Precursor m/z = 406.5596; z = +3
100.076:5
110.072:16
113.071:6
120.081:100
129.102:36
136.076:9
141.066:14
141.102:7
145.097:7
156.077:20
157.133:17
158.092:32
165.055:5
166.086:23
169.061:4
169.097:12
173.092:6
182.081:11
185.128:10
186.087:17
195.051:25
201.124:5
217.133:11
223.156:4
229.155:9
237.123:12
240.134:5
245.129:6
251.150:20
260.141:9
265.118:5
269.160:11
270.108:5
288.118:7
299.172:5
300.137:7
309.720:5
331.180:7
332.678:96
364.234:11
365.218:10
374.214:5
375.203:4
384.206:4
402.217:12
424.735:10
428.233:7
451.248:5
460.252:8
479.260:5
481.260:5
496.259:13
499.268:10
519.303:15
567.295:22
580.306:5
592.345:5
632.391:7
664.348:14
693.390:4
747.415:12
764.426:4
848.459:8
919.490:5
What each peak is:
156.077  y1
269.160  y2
519.303  y4
632.391  y5
747.415  y6
374.214  y6++
848.459  y7
424.735  y7++
919.490  y8
460.252  y8++
186.087  b2
299.172  b3
251.150  y2-H2O
451.248  y8-H2O++
169.061  b2-NH3
158.092  a2
270.108  internal-ATD-H2O
288.118  internal-ATD
364.234  internal-IIH
479.260  internal-DIIH
110.072  immonium H
Matches: {"NAIATDIIHLH": 0.99}
Modifications: none; Elemental formula: C54H88N16O16; Precursor error: +0.5 ppm; Intensity explained: 28%; Backbone bonds with an ion: 8 of 10; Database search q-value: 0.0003; Organism: Homo sapiens; Measured neutral mass: 1216.657 Da; Termini: one end was not made by the enzyme; Residues whose order the peaks leave open: N1-A2, I8-H9

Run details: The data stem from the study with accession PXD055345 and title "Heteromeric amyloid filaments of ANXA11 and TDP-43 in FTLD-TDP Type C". Organism: Homo sapiens. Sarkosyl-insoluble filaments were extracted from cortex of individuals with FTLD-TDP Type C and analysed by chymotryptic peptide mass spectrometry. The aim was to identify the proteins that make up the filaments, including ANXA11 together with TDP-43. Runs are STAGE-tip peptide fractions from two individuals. Recorded for this sample: material: prefrontal cortex, sarkosyl-insoluble filament extract; clinical group: FTLD-TDP type C; extract: sarkosyl-insoluble, chymotrypsin digest; fraction: 3. Proteolytic enzyme: chymotrypsin. These are HCD spectra acquired on Q Exactive Plus.